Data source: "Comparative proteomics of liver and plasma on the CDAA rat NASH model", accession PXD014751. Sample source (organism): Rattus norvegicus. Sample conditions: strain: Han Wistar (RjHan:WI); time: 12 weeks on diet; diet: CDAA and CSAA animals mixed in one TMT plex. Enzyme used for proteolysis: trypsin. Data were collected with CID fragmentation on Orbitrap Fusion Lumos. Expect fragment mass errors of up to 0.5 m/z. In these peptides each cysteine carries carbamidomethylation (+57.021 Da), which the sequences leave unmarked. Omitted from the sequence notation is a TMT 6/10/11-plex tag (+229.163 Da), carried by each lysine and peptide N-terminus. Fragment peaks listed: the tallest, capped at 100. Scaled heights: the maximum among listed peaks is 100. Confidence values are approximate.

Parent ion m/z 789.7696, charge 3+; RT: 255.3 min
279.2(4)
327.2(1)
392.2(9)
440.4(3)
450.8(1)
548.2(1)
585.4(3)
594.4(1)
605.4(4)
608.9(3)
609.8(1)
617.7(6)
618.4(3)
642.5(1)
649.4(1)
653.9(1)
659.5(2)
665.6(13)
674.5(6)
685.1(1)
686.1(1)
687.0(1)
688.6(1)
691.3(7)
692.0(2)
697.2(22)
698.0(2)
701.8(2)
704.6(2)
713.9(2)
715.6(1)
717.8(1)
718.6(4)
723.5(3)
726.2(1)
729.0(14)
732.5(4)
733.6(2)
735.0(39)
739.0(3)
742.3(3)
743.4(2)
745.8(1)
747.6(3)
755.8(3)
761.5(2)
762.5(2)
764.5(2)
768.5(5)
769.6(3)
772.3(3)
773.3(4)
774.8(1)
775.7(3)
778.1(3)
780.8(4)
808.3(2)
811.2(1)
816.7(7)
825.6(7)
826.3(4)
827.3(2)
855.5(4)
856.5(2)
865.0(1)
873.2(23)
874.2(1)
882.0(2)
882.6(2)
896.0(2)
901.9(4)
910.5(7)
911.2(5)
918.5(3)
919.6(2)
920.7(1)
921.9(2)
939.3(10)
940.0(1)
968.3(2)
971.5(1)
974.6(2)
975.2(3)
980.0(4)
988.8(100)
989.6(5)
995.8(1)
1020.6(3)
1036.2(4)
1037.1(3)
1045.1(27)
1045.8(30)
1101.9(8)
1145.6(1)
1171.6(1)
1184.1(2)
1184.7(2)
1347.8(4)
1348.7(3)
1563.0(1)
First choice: ELLFSVDNSISQSIGGVILF - probable
Modified residues: only the fixed ones
Chemical formula: C106[13C]4H176N23[15N]O33
Intensity explained: 53%
Backbone bonds with an ion: 11 of 19
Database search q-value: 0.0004
From protein: Fructose-bisphosphate aldolase B (Aldob, P00884)
Organism: Rattus norvegicus
Residues whose order the peaks leave open: E1-L3, S5-V6, D7-I10, S11-S13
Fragment ions:
mz,ion
279.2,y2
392.2,y3
605.4,y6
718.6,y7
1020.6,y10
585.4,b3
732.5,b4
918.5,b6
1347.8,b10
674.5,b10++
825.6,b13++
882.0,b14++
910.5,b15++
939.3,b16++
988.8,b17++
1045.1,b18++
735.0,b19+++
665.6,b10-H2O++
873.2,b14-H2O++
733.6,b4 iso1
919.6,b6 iso1
1348.7,b10 iso1